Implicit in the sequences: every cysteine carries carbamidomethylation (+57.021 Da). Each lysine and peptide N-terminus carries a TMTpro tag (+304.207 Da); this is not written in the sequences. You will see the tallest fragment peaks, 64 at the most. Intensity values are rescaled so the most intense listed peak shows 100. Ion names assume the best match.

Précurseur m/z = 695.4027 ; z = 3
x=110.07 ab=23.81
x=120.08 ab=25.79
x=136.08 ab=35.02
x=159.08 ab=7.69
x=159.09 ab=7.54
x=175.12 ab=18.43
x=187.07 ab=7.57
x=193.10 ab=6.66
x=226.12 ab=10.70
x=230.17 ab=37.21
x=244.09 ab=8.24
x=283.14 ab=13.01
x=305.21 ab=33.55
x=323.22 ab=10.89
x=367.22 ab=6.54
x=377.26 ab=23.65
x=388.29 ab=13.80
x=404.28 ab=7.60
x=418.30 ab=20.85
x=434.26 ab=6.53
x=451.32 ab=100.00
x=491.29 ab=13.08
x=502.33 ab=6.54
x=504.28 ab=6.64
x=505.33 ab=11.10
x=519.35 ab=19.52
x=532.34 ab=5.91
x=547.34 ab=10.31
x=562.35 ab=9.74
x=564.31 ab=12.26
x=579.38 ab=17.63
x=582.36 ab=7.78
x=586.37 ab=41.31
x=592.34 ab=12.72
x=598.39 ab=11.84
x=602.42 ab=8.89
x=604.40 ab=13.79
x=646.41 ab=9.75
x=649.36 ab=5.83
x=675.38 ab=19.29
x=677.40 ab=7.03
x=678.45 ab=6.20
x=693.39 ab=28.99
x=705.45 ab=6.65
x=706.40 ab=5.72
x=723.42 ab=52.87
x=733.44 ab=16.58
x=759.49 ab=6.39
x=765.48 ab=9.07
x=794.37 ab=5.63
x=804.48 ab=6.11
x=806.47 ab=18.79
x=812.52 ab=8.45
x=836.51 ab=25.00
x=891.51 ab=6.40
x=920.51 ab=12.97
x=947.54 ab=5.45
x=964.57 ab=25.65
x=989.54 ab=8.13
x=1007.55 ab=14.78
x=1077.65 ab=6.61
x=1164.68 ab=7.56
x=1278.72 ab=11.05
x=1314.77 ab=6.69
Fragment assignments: 175.12: y1, 586.37: y5, 723.42: y6, 836.51: y7, 964.57: y8, 1077.65: y9, 1164.68: y10, 1278.72: y11, 491.29: b1, 592.34: b2, 693.39: b3, 806.47: b4, 920.51: b5, 1007.55: b6, 706.40: y6-NH3, 947.54: y8-NH3, 675.38: b3-H2O, 989.54: b6-H2O, 110.07: immonium H, 159.09: immonium W, 305.21: cleaved tag
Best hit: WTTLNSLQLHGLQLR
Certainty: near certain, 99%
Molecular formula: C88[13C]7H155N25[15N]2O25; Mass error: -0.0 ppm; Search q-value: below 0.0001; Organism: Mus musculus; Observed mass: 2083.186 Da; Residues whose order the peaks leave open: G11-L14

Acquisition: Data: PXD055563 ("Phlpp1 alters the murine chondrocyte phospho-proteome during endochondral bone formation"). The specimen is from Mus musculus. Sample details: material: chondrocytes; extract: total protein (unenriched); fraction: 09. The proteins underwent trypsin digestion. Analysis was carried out on Orbitrap Fusion Lumos.